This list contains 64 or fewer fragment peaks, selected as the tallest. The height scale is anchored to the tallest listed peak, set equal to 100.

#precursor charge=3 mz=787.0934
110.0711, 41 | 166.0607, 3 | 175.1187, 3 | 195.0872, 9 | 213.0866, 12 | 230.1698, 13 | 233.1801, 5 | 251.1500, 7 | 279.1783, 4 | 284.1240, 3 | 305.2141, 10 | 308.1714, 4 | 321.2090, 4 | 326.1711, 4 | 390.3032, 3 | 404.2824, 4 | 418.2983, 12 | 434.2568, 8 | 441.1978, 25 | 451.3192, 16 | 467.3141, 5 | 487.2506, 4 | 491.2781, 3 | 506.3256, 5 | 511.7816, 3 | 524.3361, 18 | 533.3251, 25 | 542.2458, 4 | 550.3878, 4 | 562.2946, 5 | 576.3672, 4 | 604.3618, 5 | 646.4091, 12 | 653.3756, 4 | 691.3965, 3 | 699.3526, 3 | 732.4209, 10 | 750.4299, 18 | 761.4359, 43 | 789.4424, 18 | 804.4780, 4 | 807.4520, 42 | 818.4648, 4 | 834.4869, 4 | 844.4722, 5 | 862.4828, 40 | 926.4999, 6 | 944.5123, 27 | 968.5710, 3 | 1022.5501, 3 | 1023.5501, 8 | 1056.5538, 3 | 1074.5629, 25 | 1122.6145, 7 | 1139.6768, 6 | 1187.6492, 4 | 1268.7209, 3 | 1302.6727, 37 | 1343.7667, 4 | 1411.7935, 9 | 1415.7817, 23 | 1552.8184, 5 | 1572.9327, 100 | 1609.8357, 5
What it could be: no confident match
Neutral mass: 2358.258 Da

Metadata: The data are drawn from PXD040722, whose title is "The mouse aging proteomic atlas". organism=Mus musculus. Tissue pulverised in liquid nitrogen; whole-tissue lysate in Laemmli buffer or low-soluble fraction after SDS/water washes; S-Trap trypsin digestion, TMT16plex labelling, high-pH RP fractionation; nano-LC C18 on Orbitrap Fusion Lumos, positive DDA. The sample: strain: C57BL/6J; genotype: wild type; mixed in run: ages 6, 15, 24 and 30 months. The peptides result from digestion with trypsin. The spectra were recorded on Orbitrap Fusion Lumos.